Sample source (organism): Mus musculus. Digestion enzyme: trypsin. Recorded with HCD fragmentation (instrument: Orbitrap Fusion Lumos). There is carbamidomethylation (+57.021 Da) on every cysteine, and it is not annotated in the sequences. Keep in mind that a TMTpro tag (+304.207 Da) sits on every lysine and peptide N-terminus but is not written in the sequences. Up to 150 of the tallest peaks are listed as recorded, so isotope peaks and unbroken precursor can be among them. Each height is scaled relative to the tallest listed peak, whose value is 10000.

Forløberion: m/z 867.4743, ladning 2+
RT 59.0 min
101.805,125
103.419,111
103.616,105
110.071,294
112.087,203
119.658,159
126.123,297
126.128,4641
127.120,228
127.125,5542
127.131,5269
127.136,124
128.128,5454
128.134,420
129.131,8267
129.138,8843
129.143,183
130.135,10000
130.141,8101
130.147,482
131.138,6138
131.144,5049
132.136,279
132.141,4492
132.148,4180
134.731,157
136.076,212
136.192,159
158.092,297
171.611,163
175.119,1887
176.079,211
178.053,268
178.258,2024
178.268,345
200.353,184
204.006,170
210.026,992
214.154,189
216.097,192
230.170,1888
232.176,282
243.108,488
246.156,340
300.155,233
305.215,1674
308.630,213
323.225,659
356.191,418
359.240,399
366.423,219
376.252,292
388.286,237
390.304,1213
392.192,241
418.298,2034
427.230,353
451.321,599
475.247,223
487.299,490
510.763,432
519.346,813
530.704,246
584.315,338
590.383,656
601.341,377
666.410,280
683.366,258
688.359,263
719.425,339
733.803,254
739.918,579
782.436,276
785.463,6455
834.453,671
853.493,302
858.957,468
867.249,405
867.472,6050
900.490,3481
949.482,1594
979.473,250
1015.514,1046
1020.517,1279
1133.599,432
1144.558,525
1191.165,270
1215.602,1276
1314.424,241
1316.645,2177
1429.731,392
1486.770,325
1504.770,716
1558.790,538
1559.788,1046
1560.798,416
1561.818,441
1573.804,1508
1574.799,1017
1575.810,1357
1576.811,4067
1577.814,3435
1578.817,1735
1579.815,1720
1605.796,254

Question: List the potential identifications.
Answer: LTAEDDALNQIAR (prob. 99%)

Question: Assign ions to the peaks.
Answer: imm. R-NH3 112.09, reporter 126.12, reporter 126.13, reporter 127.12, reporter 127.13, reporter 127.13, reporter 127.14, reporter 128.13, reporter 128.13, reporter 129.13, reporter 129.14, reporter 129.14, reporter 130.14, reporter 130.14, reporter 130.15, reporter 131.14, reporter 131.14, reporter 132.14, reporter 132.14, reporter 132.15, y1-NH3 158.09, y1 175.12, int(NQ) 243.11, y2 246.16, int(DAL) 300.16, intact tag 305.22, int(LNQ) 356.19, y3 359.24, a1 390.30, b1 418.30, int(ALNQ) 427.23, y4 487.30, b2 519.35, y5-NH3 584.32, b3 590.38, y5 601.34, b4 719.43, y7 785.46, b5 834.45, precursor-NH3++ 858.96, precursor++ 867.47, y8 900.49, b6 949.48, y9 1015.51, b7 1020.52, b8 1133.60, y10 1144.56, y11 1215.60, y12 1316.65

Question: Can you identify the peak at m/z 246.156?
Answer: The ion y2 gives the peak at m/z 246.156; it corresponds to the last 2 residues (AR), charge 1+.

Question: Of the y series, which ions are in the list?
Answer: y1, y2, y3, y4, y5, y7, y8, y9, y10, y11 and y12.

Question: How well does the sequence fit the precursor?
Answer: From the calculated m/z, 867.4713, an error of +3.5 ppm follows.

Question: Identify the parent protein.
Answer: Leucine rich repeat (in FLII) interacting protein 1 (Lrrfip1, A0A087WNU6), residues 19 to 31.